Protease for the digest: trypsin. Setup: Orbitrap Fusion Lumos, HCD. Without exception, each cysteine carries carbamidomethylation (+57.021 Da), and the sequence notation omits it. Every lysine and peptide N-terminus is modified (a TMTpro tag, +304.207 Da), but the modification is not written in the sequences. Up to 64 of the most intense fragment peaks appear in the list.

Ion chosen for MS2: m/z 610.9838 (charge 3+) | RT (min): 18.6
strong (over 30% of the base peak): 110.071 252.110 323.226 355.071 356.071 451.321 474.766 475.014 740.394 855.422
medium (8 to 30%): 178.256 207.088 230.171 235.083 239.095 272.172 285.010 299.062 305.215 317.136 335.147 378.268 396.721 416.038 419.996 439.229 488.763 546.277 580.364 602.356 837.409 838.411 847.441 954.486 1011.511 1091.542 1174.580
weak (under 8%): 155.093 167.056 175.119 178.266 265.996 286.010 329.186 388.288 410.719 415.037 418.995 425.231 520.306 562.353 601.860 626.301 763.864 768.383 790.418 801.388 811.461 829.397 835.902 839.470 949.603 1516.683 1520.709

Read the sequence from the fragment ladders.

A neutral mass of 1829.930 Da follows from the precursor at m/z 610.9838 with charge 3+.

y series (read from the C-terminus; start 19.018, water plus a proton):
y1 451.321: +432.303 = K(+304.21)
y2 580.364: +129.043 = E
y3 740.394: +160.030 = C(+57.02)
y4 855.422: +115.028 = D
y5 954.486: +99.064 = V
y6 1011.511: +57.025 = G
y7 1174.580: +163.069 = Y
MH+ exceeds the last y ion by 656.36, corresponding to a stretch that the mass alone does not identify

Combined: [656.36 Da]YGVDCEK. These steps give only the mass of each gap.

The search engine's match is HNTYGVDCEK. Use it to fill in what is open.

(+304.21)-HNT weighs 656.357, for the gap of 656.36.
Its calculated mass is 1829.923 Da, and the precursor gives 1829.930.

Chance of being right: 0.99
What each peak is: 110.07 imm. H, 305.22 intact tag, 329.19 b3²⁺, 410.72 b4²⁺, 439.23 b5²⁺, 451.32 y1, 488.76 b6²⁺, 546.28 b7²⁺, 562.35 y2-H2O, 580.36 y2, 740.39 y3, 837.41 y4-H2O, 855.42 y4, 954.49 y5, 1011.51 y6, 1091.54 b7, 1174.58 y7